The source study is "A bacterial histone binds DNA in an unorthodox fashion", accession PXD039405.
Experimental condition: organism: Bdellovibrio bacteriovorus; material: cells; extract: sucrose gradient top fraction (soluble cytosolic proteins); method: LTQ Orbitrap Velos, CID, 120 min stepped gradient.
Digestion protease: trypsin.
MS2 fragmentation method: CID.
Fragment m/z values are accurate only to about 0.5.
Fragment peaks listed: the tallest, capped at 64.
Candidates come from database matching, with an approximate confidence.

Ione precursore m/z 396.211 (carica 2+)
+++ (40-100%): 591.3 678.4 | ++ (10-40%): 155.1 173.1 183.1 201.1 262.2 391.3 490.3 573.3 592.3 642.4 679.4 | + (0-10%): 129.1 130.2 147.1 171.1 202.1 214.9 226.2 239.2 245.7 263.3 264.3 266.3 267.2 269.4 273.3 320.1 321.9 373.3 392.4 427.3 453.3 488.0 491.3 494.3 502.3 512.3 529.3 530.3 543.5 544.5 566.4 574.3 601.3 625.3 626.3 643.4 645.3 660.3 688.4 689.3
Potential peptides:
  ISTVEDK - very high, 99%
Mods: none | Formula: C33H58N8O14 | Explained intensity: 74% | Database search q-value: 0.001
Fragment matches: 147.1 [y1], 173.1 [a2], 183.1 [b2-H2O], 201.1 [b2], 245.7 [y4++], 262.2 [y2], 373.3 [a4 or y3-H2O], 391.3 [y3], 392.4 [y3 13C], 490.3 [y4], 491.3 [y4 13C], 512.3 [b5-H2O], 530.3 [b5], 573.3 [y5-H2O], 591.3 [y5], 592.3 [y5 13C], 660.3 [y6-H2O], 678.4 [y6], 679.4 [y6 13C]